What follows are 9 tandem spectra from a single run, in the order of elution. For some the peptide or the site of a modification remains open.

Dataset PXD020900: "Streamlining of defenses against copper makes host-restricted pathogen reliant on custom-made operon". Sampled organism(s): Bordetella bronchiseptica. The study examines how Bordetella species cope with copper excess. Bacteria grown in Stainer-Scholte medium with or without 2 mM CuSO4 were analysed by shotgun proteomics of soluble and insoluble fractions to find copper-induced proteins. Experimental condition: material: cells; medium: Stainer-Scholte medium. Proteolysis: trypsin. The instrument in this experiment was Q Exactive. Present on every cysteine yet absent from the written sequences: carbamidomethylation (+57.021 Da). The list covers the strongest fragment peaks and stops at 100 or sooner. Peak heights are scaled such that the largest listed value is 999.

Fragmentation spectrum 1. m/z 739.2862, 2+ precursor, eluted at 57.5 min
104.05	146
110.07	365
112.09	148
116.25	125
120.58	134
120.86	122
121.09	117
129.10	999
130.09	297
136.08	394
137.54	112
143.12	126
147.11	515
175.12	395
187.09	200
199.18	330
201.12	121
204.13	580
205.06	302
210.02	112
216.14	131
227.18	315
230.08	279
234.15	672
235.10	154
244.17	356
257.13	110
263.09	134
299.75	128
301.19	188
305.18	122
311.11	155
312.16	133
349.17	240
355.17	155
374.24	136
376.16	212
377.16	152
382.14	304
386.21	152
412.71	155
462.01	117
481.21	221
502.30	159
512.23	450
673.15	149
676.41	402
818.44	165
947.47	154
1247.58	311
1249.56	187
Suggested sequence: unidentified

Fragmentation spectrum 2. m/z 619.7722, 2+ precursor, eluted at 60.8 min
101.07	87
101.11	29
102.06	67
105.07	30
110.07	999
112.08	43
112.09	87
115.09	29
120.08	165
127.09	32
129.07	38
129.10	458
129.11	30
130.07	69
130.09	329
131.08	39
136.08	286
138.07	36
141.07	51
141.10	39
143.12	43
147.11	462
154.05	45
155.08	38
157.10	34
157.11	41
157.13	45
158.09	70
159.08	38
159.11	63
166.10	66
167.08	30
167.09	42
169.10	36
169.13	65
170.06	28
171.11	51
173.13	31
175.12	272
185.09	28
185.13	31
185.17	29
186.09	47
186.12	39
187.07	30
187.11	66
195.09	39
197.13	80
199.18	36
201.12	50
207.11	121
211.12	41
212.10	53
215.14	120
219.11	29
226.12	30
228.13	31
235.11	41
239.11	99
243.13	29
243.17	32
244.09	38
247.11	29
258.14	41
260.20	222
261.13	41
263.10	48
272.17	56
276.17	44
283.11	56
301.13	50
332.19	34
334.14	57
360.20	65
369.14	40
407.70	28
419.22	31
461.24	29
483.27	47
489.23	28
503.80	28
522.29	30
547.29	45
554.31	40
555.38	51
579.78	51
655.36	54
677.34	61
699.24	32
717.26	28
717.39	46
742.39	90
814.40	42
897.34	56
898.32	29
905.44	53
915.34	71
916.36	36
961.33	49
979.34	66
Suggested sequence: unknown

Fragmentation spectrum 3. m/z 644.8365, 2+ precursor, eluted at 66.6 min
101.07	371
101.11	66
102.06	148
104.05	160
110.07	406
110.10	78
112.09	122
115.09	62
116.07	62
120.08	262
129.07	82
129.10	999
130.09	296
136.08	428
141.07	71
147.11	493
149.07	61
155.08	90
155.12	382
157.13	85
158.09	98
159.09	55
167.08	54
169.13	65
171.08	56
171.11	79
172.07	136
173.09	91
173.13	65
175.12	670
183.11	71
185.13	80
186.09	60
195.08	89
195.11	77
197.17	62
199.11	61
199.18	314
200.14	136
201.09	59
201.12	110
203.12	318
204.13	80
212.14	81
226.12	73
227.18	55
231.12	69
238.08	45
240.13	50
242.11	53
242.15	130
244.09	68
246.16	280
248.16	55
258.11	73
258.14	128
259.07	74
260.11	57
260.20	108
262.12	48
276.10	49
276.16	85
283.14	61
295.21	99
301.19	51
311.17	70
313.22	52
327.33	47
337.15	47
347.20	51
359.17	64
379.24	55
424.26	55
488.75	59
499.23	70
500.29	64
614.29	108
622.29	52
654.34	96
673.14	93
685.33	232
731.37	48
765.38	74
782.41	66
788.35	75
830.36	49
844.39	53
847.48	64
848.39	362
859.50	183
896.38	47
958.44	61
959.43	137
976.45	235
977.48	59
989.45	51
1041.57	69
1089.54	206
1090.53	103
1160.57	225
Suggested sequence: unassigned

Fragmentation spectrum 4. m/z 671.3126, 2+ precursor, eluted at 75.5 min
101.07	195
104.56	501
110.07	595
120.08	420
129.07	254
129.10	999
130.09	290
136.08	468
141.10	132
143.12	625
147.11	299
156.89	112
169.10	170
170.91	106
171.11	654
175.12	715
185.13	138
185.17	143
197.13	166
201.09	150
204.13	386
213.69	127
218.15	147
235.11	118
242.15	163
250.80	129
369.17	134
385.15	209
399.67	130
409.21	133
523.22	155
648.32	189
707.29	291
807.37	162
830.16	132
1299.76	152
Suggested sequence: no confident match

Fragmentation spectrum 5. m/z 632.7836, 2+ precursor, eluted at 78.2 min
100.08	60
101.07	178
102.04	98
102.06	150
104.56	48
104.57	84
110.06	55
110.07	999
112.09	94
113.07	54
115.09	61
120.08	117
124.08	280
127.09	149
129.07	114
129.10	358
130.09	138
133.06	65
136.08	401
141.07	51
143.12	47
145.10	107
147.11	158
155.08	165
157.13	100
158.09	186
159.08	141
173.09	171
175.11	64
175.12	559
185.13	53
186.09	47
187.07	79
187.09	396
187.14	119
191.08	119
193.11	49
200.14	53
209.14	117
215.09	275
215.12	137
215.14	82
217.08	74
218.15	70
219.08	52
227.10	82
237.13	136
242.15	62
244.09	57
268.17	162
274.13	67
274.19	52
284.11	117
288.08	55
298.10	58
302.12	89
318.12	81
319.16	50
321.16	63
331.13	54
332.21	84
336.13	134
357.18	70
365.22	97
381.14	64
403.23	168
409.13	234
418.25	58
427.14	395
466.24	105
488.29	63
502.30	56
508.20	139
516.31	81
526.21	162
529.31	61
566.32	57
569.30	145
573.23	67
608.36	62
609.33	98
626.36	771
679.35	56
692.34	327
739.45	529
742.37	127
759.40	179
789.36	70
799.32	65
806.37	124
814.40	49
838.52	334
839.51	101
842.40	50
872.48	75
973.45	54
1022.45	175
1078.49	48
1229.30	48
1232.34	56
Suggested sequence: no peptide assigned
Several fragments fit a peptide of similar m/z: ECHVLPPAVSR, 2+, precursor 632.83. Ions: y1 175.12, b3 427.14, b4 526.21, y5 529.31, y6 626.36, y7 739.45, y8 838.52

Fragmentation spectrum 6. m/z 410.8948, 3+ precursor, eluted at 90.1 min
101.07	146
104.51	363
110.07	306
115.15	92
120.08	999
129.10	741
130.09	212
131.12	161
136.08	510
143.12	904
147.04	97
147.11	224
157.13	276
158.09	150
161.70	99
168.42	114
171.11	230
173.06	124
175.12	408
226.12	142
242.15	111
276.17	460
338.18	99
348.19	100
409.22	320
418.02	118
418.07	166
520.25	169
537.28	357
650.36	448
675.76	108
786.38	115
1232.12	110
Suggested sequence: none found

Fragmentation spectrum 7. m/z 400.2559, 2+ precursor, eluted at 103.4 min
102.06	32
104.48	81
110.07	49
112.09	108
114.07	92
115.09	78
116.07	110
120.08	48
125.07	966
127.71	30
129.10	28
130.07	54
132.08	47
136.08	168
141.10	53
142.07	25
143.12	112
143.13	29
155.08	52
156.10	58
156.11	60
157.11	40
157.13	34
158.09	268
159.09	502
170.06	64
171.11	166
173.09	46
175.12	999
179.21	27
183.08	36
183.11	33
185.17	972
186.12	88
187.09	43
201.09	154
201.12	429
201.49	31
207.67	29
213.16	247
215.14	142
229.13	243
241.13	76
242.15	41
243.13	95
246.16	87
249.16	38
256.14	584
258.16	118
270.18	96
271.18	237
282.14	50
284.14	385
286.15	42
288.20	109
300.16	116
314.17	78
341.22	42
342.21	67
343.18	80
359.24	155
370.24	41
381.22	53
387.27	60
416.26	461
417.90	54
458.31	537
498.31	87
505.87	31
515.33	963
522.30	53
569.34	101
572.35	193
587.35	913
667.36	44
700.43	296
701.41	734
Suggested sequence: VLEAVLR (98%)
Modifications: none | Error: +1.1 ppm
Fragment annotation: [(175.12, "y1"), (185.17, "a2"), (587.35, "y5"), (458.31, "y4"), (700.43, "y6"), (158.09, "y1-NH3"), (213.16, "b2"), (271.18, "y2-NH3"), (300.16, "int EAV"), (288.20, "y2"), (112.09, "immonium R-NH3"), (569.34, "y5-H2O"), (314.17, "int LEA"), (387.27, "y3"), (282.14, "int EAV-H2O"), (370.24, "y3-NH3"), (157.11, "y1-H2O"), (102.06, "immonium E")]

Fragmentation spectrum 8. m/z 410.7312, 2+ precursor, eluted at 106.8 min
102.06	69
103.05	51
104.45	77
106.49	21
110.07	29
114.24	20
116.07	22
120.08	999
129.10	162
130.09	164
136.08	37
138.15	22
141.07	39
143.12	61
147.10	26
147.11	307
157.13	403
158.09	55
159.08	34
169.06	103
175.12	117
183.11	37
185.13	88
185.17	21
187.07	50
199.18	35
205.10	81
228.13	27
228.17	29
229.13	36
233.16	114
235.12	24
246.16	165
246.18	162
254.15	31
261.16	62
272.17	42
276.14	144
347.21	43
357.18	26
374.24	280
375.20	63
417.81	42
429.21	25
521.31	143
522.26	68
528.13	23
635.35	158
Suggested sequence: EGLFGAVK (85%)
Modifications: none | Error: -1.5 ppm
Fragment annotation: [(120.08, "immonium F"), (147.11, "y1"), (374.24, "y4"), (130.09, "y1-NH3"), (129.10, "y1-H2O"), (246.18, "y2"), (276.14, "int FGA"), (521.31, "y5"), (169.06, "b2-H2O"), (205.10, "int FG"), (102.06, "a1"), (261.16, "y5^2"), (187.07, "b2"), (159.08, "a2"), (228.17, "y2-H2O"), (228.13, "int GAV"), (429.21, "b4-H2O")]

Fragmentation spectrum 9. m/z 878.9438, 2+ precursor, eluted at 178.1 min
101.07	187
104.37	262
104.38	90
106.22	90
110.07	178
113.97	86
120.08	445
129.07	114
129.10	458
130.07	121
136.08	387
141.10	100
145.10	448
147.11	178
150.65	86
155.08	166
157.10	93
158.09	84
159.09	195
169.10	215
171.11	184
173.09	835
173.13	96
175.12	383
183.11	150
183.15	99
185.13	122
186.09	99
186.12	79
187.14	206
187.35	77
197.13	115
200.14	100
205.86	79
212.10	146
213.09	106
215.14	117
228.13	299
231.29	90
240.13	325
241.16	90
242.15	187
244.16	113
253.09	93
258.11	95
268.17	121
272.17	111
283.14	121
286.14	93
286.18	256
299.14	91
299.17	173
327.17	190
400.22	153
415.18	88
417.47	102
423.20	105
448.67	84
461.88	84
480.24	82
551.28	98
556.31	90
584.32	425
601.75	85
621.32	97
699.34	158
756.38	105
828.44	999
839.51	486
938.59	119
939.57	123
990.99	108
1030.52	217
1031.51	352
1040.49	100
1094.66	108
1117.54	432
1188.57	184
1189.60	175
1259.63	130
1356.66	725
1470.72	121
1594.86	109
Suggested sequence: no confident match